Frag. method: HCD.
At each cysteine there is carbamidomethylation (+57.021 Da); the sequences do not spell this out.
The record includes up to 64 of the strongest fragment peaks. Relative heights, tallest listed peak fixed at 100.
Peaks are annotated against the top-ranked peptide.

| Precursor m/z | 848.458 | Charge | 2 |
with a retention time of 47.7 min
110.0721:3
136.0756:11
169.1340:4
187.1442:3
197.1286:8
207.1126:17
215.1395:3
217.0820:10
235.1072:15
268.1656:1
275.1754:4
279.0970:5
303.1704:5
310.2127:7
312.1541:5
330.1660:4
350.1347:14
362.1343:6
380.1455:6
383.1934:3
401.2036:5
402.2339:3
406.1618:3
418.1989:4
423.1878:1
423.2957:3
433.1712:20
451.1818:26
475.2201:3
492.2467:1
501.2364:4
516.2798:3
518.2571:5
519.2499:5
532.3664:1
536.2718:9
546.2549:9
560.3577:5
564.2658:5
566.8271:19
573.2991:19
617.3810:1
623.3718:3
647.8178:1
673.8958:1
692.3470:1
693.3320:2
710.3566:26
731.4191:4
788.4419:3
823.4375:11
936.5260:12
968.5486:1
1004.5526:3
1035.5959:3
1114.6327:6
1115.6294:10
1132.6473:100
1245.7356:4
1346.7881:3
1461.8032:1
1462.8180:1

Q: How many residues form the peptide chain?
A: It has 16 residues.

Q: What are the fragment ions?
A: 402.2339 (y4), 516.2798 (y5 +N), 573.2991 (y6 +G), 710.3566 (y7 +H), 823.4375 (y8 +I), 936.5260 (y9 +L), 1035.5959 (y10 +V), 1132.6473 (y11 +P), 566.8271 (y11²⁺), 1245.7356 (y12 +L), 623.3718 (y12²⁺), 1346.7881 (y13 +T), 673.8958 (y13²⁺), 1461.8032 (y14 +D), 235.1072 (b2 +AY), 350.1347 (b3 +D), 451.1818 (b4 +T), 564.2658 (b5 +L), 692.3470 (y7-H2O), 693.3320 (y7-NH3), 1114.6327 (y11-H2O), 1115.6294 (y11-NH3), 433.1712 (b4-H2O), 546.2549 (b5-H2O), 968.5486 (b9-H2O), 207.1126 (a2), 423.1878 (a4), 536.2718 (a5), 169.1340 (internal PV-CO), 187.1442 (internal TL-CO), 197.1286 (internal PV), 215.1395 (internal TL), 217.0820 (internal DT), 279.0970 (internal YD), 310.2127 (internal LPV), 312.1541 (internal DTL-H2O), 330.1660 (internal DTL), 362.1343 (internal YDT-H2O), 380.1455 (internal YDT), 423.2957 (internal LPVL), 560.3577 (internal PVLIH), 617.3810 (internal PVLIHG), 110.0721 (imm. H), 136.0756 (imm. Y), 1462.8180 (y14 iso1)

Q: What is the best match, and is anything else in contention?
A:
#1 AYDTLPVLIHGNGPTK (99%)

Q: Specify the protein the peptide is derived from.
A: Procollagen-lysine,2-oxoglutarate 5-dioxygenase 1 (PLOD1, Q02809), residues 232 to 247.